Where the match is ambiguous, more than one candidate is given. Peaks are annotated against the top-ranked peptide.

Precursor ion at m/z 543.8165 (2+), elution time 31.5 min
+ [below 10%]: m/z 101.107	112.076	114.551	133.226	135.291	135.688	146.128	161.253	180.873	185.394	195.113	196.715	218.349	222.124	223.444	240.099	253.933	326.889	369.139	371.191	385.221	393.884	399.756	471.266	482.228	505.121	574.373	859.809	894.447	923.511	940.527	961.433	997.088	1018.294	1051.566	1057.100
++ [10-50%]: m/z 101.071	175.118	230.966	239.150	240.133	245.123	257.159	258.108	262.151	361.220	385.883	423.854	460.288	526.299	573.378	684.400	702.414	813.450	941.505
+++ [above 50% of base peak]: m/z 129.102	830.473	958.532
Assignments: 175.12 y(1) +R; 262.15 y(2) +S; 361.22 y(3) +V; 460.29 y(4) +V; 573.38 y(5) +I; 702.41 y(6) +E; 830.47 y(7) +Q; 958.53 y(8) +Q; 257.16 b(2) +KQ; 385.22 b(3) +Q; 245.12 y(2)-NH3; 684.40 y(6)-H2O; 813.45 y(7)-NH3; 940.53 y(8)-H2O; 941.51 y(8)-NH3; 239.15 b(2)-H2O; 240.13 b(2)-NH3; 101.11 a(1); 240.10 int QE-H2O; 258.11 int QE; 371.19 int QEI; 101.07 imm. Q
Proposed sequence: KQQEIVVSR (prob. 99%)
Modified residues: none
Share of listed intensity explained: 60%
Bond coverage: 8 of 8
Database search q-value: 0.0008
Protein's organism: Homo sapiens
Observed mass: 1085.618 Da
Order not fixed by the main ion series: none

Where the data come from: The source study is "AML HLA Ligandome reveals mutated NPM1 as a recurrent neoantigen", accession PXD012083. The biological source of the sample is Homo sapiens. The samples were not digested with a protease. The spectra were recorded with HCD fragmentation.